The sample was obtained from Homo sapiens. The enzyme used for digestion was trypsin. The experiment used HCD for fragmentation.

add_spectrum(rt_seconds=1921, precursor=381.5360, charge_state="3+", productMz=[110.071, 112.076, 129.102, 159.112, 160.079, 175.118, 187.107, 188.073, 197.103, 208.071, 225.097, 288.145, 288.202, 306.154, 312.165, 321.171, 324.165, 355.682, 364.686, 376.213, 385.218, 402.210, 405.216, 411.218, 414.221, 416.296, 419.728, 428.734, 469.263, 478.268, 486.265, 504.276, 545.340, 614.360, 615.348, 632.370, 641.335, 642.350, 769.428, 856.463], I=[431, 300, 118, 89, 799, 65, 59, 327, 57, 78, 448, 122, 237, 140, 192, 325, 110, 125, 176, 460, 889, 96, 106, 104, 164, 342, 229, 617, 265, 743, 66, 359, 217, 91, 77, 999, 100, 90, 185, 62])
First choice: [Acetyl]-MISHSELRK, probability 99%
Elemental formula: C48H83N15O15S | Cleavages seen: 5 of 8 | Protein match: Putative phosphoserine phosphatase-like protein (PSPHP1, O15172) | Position in protein: 25-33 | Taxon: Homo sapiens | Neutral mass: 1141.586 Da | Order not shown by the fragments: M1-I2, L7-K9
Peak labels: H immonium at 110.071, y1-18 at 129.102, SH-28 internal at 197.103, SH internal at 225.097, y6-18(2+) at 376.213, y6(2+) at 385.218, y3 at 416.296, y7-18(2+) at 419.728, y7(2+) at 428.734, SELR internal at 486.265, y4 at 545.340, y5-18 at 614.360, y5-17 at 615.348, y5 at 632.370, y6 at 769.428, y7 at 856.463